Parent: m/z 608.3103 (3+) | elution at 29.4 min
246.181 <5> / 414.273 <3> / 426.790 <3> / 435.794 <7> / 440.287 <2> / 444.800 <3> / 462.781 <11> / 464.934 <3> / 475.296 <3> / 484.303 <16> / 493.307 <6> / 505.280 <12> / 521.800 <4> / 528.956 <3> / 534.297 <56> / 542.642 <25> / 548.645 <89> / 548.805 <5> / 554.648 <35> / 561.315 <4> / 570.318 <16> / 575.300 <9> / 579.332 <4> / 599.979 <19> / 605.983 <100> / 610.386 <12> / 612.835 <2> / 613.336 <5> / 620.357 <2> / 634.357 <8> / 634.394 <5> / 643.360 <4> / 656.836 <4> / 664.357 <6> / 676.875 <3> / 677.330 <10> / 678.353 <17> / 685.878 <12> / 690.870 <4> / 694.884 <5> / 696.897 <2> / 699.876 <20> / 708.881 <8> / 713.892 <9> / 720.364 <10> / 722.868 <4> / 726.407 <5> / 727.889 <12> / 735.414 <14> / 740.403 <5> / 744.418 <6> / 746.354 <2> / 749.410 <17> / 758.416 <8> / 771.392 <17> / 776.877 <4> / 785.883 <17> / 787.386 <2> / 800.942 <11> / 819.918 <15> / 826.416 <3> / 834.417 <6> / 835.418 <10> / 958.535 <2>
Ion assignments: y2 +VK (246.181) | y4 +PP (440.287) | y6 +PP (634.394) | y12++ (722.868) | y13++ +P (771.392) | y14++ +P (819.918)
Sequence: SPPPPYYYHSPPPPVK
Reliability: 0.90
Modifications: none; Chemical formula: C90H123N19O22; Error: +0.0 ppm; Explained intensity: 6%; Backbone bonds with an ion: 6 of 15; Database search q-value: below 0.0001; Residues the ladder does not order: S1-P2, P5-S10, V15-K16

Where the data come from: Sampled organism(s): Arabidopsis thaliana. Conditions of this sample: extract: IgG bead affinity purification, in-gel tryptic digest. The protein sample was treated with trypsin for digestion. Note that the instrument was maXis.